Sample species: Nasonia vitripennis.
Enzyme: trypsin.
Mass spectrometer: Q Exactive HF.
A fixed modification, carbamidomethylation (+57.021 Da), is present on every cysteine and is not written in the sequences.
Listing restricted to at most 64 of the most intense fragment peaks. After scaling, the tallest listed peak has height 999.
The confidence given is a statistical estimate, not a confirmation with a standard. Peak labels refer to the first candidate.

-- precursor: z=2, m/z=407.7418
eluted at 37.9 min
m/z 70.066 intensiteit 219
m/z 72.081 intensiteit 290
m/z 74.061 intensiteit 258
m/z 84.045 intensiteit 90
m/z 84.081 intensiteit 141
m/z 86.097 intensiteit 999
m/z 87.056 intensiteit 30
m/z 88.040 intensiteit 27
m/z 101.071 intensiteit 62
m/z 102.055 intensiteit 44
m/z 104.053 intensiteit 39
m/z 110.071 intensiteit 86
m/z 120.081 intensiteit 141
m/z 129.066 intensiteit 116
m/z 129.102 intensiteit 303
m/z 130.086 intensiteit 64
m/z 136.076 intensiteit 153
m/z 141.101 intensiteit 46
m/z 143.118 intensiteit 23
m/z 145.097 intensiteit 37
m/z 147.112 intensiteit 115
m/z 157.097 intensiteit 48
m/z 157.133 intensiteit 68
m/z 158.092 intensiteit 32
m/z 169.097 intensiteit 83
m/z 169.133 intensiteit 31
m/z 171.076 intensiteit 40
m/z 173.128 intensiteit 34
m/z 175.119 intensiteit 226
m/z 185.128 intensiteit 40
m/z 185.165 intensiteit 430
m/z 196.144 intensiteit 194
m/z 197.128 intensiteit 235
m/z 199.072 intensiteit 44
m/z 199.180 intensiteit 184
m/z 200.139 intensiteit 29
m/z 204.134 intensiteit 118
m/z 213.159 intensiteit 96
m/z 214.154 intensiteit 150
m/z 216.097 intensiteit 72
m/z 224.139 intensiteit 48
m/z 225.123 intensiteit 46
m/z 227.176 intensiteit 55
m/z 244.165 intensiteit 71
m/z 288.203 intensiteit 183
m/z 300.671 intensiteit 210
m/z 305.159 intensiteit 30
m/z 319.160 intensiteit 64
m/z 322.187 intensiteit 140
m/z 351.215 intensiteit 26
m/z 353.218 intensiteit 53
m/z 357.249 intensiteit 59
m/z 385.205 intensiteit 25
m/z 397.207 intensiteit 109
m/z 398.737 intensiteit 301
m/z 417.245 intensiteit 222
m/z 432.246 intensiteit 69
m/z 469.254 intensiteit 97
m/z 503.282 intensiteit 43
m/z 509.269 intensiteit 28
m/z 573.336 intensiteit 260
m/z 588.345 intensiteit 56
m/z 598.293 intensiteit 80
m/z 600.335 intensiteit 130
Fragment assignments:
175.119: y1
288.203: y2
417.245: y3
573.336: y5
158.092: y1-NH3
224.139: b2-H2O
225.123: b2-NH3
509.269: b5-H2O
101.071: a1
214.154: a2
398.737: parent-H2O++
72.081: imm(V)
84.045: imm(E-H2O)
86.097: imm(L/I)
102.055: imm(E)
Ranked matches:
1. QIGVELR, very high
Modifications: none | Elemental formula: C35H63N11O11 | Theoretical neutral mass: 813.4709 Da | Share of listed intensity explained: 38% | Backbone bonds with an ion: 4 of 6 | Measured neutral mass: 813.469 Da